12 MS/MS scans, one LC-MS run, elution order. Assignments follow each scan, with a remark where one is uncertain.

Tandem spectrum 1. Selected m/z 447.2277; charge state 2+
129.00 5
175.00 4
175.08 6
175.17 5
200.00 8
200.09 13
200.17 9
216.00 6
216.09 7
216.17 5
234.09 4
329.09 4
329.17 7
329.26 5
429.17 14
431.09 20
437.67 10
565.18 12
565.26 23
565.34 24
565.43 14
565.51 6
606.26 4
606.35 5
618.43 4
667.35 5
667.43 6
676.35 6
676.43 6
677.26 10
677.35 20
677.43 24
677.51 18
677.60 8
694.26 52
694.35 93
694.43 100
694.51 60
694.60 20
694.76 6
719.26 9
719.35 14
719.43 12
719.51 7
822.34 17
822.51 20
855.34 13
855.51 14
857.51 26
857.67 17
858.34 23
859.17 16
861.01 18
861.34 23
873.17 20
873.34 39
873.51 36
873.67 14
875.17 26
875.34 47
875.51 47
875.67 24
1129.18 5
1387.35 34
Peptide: AKEQFDR [0.85]
Theoretical neutral mass: 892.4403 Da | Share of listed intensity explained: 18% | Bonds covered: 4 of 6 | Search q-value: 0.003 | Observed mass: 892.441 Da
Fragment matches: y1 = 175.08, b2 = 200.09, b3 = 329.17, y4 = 565.34, y5-H2O = 676.43, y5-NH3 = 677.43, y5 = 694.43, b6 = 719.35, y6 = 822.51

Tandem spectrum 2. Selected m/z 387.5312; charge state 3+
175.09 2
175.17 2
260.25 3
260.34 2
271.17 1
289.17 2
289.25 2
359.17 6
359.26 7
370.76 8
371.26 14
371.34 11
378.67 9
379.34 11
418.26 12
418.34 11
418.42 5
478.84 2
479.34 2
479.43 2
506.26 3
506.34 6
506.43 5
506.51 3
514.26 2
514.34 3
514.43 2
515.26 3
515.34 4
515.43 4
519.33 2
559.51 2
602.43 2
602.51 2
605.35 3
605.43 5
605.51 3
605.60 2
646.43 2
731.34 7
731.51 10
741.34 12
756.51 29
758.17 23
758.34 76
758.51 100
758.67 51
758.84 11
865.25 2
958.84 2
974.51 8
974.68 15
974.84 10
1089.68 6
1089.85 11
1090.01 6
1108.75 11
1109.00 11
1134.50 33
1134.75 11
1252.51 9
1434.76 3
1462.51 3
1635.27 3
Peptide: unassigned
Observed mass: 1159.572 Da

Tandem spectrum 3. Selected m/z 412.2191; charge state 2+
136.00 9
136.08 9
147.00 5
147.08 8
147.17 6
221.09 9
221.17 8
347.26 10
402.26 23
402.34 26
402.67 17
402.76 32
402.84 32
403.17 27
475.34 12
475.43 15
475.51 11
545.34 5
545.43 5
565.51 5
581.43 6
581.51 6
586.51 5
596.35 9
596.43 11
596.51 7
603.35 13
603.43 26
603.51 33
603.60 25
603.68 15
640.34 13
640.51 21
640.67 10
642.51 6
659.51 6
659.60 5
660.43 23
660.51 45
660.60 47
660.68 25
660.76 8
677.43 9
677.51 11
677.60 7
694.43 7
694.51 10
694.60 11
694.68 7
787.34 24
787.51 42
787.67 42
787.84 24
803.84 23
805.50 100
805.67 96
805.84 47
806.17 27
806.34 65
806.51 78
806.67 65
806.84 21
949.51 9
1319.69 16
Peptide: YGQQSIK [0.80]
Observed mass: 822.424 Da
Fragment matches: y1 = 147.08, b2 = 221.09, y3 = 347.26, prec-H2O++ = 402.76, y4 = 475.43, y5-NH3 = 586.51, y5 = 603.51, y6-H2O = 642.51, b6-H2O = 659.51, y6 = 660.60, b6 = 677.51

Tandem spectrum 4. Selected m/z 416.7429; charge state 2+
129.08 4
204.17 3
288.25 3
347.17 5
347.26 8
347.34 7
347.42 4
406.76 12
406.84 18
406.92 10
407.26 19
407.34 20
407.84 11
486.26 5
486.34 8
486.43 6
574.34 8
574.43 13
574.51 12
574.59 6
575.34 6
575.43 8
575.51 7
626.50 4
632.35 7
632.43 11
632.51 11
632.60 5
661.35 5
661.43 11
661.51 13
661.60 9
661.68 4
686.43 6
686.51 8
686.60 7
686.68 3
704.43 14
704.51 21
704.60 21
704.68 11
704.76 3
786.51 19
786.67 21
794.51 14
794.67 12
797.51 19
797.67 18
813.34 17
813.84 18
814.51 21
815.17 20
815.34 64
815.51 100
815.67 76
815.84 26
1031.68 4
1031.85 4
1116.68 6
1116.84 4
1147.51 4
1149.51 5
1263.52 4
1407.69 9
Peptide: KELDSLK [0.50]
Observed mass: 831.471 Da
Fragment matches: y1-H2O = 129.08, y5++ = 288.25, y3 = 347.26, b4 = 486.34, b6 = 686.51, y6 = 704.51

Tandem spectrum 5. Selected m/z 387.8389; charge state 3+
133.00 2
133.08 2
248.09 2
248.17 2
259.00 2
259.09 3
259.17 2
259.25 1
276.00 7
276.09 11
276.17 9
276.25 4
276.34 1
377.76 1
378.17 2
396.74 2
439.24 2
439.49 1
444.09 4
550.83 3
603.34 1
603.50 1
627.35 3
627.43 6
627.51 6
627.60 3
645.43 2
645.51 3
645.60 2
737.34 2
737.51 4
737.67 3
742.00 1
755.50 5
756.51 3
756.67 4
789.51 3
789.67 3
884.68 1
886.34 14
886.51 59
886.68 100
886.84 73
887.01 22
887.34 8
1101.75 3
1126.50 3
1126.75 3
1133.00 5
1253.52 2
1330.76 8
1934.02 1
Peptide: unassigned
Observed mass: 1160.495 Da

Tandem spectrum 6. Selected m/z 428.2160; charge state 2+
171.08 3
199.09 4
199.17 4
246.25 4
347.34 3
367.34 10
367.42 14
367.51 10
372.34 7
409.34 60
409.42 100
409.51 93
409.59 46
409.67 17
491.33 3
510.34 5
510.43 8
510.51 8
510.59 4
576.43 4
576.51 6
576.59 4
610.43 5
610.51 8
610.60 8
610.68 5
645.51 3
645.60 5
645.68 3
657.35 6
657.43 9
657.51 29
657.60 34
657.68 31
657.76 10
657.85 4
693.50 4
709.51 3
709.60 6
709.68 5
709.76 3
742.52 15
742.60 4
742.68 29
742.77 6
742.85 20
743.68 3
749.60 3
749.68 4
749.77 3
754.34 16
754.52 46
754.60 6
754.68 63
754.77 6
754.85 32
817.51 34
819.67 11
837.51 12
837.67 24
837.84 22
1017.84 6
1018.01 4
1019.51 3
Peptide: TPFYAEK [0.70]
Observed mass: 854.417 Da
Fragment matches: y3 = 347.34, b4-H2O = 491.33, y4 = 510.43, y5 = 657.60, b6 = 709.60, y6 = 754.68

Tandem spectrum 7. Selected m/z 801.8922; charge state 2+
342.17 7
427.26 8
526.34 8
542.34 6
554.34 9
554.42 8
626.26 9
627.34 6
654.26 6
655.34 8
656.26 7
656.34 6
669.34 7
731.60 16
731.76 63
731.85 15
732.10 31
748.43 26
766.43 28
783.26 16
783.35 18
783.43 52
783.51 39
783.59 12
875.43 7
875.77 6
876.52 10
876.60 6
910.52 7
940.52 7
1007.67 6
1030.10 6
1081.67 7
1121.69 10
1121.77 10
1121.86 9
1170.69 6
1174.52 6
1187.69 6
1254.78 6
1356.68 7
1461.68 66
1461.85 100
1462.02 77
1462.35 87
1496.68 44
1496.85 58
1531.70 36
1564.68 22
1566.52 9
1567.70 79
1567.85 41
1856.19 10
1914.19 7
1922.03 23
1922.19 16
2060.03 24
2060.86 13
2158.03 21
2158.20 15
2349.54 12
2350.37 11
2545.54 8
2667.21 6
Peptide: none found
Observed mass: 1601.770 Da

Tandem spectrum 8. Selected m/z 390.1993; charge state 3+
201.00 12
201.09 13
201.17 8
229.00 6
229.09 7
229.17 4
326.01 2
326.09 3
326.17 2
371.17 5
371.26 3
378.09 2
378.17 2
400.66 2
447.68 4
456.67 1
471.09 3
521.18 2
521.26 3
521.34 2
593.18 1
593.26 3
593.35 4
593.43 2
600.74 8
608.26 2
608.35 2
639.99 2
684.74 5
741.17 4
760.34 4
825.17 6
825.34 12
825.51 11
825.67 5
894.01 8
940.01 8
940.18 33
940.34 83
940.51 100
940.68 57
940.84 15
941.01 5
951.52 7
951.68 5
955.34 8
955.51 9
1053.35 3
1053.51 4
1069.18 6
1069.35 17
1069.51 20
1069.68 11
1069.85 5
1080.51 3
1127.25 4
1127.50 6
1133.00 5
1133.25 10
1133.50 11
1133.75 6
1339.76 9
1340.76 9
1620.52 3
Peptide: none found
Observed mass: 1167.576 Da

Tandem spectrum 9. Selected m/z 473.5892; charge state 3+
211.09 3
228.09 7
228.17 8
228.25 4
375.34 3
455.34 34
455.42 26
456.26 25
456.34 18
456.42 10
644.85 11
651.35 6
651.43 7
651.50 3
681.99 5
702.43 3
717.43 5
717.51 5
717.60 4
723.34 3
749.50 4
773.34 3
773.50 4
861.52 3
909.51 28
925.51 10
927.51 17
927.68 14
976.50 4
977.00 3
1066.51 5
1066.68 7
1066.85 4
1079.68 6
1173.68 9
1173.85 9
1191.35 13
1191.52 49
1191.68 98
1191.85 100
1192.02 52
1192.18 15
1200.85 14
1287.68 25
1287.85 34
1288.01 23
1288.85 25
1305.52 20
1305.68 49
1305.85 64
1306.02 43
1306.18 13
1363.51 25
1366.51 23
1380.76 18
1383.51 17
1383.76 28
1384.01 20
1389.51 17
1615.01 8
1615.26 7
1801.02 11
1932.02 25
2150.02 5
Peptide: unknown
Observed mass: 1417.746 Da

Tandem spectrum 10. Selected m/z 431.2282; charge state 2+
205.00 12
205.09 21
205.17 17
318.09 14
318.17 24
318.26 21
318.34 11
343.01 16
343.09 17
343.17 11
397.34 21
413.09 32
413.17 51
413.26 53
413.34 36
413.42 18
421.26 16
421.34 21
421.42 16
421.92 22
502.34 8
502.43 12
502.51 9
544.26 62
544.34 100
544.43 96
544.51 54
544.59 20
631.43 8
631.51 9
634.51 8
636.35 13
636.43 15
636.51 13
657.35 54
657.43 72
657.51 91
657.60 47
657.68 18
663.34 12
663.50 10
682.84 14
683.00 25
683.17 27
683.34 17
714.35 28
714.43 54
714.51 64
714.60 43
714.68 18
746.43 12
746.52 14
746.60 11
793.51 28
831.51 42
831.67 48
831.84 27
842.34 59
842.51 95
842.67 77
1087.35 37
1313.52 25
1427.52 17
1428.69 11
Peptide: FGIFYSK [0.65]
Observed mass: 860.442 Da
Fragment matches: b2 = 205.09, b3 = 318.17, y3 = 397.34, y4 = 544.34, y5 = 657.51, y6 = 714.51

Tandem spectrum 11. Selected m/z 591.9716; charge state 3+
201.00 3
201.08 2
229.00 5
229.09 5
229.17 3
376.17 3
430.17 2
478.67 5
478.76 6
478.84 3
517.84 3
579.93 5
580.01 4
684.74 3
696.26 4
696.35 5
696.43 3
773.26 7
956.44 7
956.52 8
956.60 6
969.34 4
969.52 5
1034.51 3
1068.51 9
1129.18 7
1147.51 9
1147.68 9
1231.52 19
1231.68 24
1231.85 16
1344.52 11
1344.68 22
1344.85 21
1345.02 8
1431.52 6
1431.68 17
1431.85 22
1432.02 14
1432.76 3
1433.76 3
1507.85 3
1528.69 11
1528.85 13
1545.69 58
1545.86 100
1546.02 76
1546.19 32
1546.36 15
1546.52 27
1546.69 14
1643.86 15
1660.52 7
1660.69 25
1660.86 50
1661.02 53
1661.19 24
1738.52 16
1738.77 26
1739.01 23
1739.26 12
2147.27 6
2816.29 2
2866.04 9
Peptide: IDNSLYVHQESDLIK [0.55]
Observed mass: 1772.893 Da
Fragment matches: a2 = 201.08, b2 = 229.09, b4 = 430.17, y8 = 969.52, y9 = 1068.51, y10 = 1231.68, y11 = 1344.68, y12 = 1431.85, y13-NH3 = 1528.85, y13 = 1545.86, y14-NH3 = 1643.86, y14 = 1661.02

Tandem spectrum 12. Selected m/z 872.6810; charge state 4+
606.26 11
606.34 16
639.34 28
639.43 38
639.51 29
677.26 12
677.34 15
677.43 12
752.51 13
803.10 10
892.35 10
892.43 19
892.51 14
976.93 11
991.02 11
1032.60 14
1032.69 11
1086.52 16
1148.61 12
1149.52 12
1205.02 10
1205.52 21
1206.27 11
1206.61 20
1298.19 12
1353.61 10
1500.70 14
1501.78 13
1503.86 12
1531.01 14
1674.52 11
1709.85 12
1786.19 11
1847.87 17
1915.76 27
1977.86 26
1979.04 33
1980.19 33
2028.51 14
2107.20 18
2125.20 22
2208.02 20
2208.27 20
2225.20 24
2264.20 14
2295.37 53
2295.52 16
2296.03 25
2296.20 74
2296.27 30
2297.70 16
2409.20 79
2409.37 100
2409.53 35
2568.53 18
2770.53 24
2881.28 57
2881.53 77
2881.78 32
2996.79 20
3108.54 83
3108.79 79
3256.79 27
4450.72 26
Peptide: no reliable match
Observed mass: 3486.695 Da

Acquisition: Species in the dataset: Mycoplasmoides genitalium G37 and Mycoplasma mycoides subsp. capri str. GM12. Experimental condition: strain: JCVI-Syn3A; material: membrane-enriched cell fraction; genotype: synthetic minimal genome; medium: SP4 medium with 3 mg/mL maltose; time: stationary phase; extract: trypsin/Lys-C digest, C18 cleanup. The protease here was trypsin. Spectrometer: LTQ Orbitrap Velos Pro. Expect fragment mass errors of up to 0.5 m/z.